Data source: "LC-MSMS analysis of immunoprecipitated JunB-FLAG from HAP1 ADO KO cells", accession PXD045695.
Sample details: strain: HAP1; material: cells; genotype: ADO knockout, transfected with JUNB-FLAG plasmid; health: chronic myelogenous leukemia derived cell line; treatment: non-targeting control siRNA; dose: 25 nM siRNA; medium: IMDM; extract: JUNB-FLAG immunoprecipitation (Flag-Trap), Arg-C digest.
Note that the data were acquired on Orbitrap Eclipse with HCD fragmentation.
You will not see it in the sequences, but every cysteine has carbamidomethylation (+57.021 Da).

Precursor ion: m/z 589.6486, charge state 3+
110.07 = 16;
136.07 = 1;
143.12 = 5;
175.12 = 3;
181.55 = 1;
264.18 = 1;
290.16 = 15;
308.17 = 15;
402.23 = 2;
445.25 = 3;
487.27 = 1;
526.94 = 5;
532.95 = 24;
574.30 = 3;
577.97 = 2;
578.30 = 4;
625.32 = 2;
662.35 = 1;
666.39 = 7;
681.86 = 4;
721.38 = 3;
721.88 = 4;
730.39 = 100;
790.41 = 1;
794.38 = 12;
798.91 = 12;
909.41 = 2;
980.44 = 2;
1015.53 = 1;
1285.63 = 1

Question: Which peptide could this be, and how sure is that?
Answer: GIHPIRIADGYEQAAR
Assignment confidence: 99%

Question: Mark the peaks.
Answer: 110.07 H immonium, 136.07 Y immonium, 143.12 a2, 175.12 y1, 290.16 b3-H2O, 308.17 b3, 445.25 y4, 532.95 y14+++, 574.30 y5, 625.32 y11++, 666.39 internal-PIRIAD, 681.86 y12++, 721.38 y13-H2O++, 721.88 y13-NH3++, 730.39 y13++, 790.41 y14-NH3++, 794.38 y7, 798.91 y14++, 909.41 y8, 980.44 y9